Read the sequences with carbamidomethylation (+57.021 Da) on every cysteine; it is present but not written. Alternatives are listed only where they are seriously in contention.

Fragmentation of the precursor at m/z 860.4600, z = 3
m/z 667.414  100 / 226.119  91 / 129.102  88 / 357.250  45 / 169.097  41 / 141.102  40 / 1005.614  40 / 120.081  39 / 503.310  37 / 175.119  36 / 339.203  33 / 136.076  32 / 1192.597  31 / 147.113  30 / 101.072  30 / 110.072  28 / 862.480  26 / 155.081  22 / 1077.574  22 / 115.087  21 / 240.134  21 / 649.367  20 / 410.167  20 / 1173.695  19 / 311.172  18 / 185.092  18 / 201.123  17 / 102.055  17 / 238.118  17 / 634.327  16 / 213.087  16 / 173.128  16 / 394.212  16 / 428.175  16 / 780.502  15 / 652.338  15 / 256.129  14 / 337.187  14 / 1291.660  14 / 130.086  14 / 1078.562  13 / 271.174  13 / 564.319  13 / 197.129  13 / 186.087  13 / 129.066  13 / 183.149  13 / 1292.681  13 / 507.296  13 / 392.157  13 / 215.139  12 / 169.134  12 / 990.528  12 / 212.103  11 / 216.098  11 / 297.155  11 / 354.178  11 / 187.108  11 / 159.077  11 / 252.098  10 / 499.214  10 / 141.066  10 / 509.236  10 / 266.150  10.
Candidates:
1. GAGLGPQAPDSQASPAPAPQIPAAAPLK isolated at M+1, high, 90%
Chemical formula: C114H184N32O36
Calculated mass: 2577.3551 Da
Bond coverage: 9 of 27
Organism: Homo sapiens
Order taken from the database: G1-A2, L4-A8, P9-A16, P17-A18, P19-Q20, P22-A25, P26-L27
Peak identities:
a2: 101.07
b2: 129.07
y1-H2O: 129.10
y1-NH3: 130.09
y1: 147.11
b3: 186.09
ASP-H2O internal: 238.12
APA internal: 240.13
ASP internal: 256.13
PAP internal: 266.15
PQA internal: 297.16
PAAA internal: 311.17
PAPA internal: 337.19
PQI internal: 339.20
GPQA internal: 354.18
y3: 357.25
PDSQ internal: 428.18
PDSQA internal: 499.21
y10²⁺: 503.31
PAPQI internal: 507.30
PQAPD internal: 509.24
b8-H2O: 634.33
b8: 652.34
y7: 667.41
y8: 780.50
y21-H2O²⁺: 990.53
y10: 1005.61
y12: 1173.70

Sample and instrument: Sampled organism(s): Homo sapiens. The sample: material: peripheral blood mononuclear cells; treatment: inflammatory stimulation plus dexamethasone; extract: nuclear proteins; method: Q Exactive LC-MS/MS. Proteolytic enzyme: trypsin. Spectra were acquired by HCD fragmentation.